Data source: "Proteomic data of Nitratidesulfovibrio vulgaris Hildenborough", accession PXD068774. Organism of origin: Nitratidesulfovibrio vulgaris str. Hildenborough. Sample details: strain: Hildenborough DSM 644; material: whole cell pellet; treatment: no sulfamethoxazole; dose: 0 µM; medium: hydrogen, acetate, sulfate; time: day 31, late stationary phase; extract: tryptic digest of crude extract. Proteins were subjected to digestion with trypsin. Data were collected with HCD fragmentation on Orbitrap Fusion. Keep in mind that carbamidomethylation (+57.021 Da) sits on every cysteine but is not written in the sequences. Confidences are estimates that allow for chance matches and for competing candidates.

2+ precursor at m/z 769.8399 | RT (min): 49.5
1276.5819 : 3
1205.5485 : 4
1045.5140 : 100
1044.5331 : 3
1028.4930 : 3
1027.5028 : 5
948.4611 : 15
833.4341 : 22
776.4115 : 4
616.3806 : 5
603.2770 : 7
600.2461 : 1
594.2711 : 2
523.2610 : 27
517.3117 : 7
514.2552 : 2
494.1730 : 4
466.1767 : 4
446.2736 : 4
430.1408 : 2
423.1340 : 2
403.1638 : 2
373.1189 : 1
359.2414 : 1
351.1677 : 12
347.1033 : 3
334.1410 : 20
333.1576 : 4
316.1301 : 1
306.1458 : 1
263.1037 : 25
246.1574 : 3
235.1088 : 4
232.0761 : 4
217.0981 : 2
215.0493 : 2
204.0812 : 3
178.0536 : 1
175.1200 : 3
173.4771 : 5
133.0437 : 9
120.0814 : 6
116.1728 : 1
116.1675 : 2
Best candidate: FDACPN[Deamidated]GCVASIAR - confident
Mods: deamidation on N6; Chemical formula: C63H99N19O22S2; Intensity explained: 90%; Cleavages seen: 12 of 13; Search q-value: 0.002; Organism: Nitratidesulfovibrio vulgaris; Order not shown by the fragments: F1-D2
Annotated peaks: 1045.5140 (y10); 523.2610 (y10(2+)); 263.1037 (b2); 833.4341 (y8); 334.1410 (b3); 948.4611 (y9); 133.0437 (Imm-C(cam)); 517.3117 (y5); 603.2770 (y11(2+)); 120.0814 (Imm-F); 616.3806 (y6); 1027.5028 (y10-18); 232.0761 (internal AC); 446.2736 (y4); 466.1767 (a4); 1205.5485 (y11); 776.4115 (y7); 494.1730 (b4); 235.1088 (a2); 204.0812 (internal AC-28); 1276.5819 (y12); 1028.4930 (y10-17); 175.1200 (y1); 347.1033 (internal DAC); 246.1574 (y2); 594.2711 (y11-18(2+)); 430.1408 (internal CPN[Deamidated]G); 514.2552 (y10-18(2+)); 359.2414 (y3); 306.1458 (a3); 600.2461 (internal PN[Deamidated]GCVA); 373.1189 (internal CPN[Deamidated]); 316.1301 (b3-18)